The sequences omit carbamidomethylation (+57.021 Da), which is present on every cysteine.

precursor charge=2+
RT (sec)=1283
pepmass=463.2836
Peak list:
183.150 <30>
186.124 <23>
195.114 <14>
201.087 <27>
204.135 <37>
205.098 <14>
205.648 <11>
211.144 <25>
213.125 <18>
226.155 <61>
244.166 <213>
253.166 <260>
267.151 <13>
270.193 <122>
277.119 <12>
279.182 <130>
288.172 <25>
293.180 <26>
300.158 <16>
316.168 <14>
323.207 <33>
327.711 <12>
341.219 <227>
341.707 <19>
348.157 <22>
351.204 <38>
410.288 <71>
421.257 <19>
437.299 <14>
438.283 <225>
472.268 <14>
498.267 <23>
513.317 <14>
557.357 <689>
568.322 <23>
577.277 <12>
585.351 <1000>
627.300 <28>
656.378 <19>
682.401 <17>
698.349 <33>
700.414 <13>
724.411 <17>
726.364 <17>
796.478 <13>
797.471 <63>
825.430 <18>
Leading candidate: LRPAFPPK
Conf.: 98%
PTMs: none; Theoretical neutral mass: 924.5545 Da; Precursor error: -2.0 ppm; Matched intensity: 81%; Residues the ladder does not order: L1-R2, P3-A4, P7-K8
Annotated peaks: 195.11 is internal-PP; 226.16 is y2-H2O; 244.17 is y2; 253.17 is b2-NH3; 270.19 is b2; 293.18 is b5++; 316.17 is internal-PAF; 323.21 is y3-H2O; 341.22 is y3; 341.71 is b6++; 410.29 is a4; 421.26 is b4-NH3; 438.28 is b4; 472.27 is internal-RPAF; 557.36 is a5; 568.32 is b5-NH3; 585.35 is b5; 656.38 is y6; 682.40 is b6

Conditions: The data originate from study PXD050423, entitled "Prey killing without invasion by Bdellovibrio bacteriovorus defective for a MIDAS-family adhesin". Recorded for this sample: organism: Escherichia coli prey with Bdellovibrio bacteriovorus predator; strain: B. bacteriovorus HD100 Δbd0875 on E. coli S17-1; material: empty bdelloplasts enriched by Percoll gradient; genotype: predator deletion of bd0875 (MIDAS adhesin). The proteins were cleaved with trypsin. These are HCD spectra acquired on Q Exactive.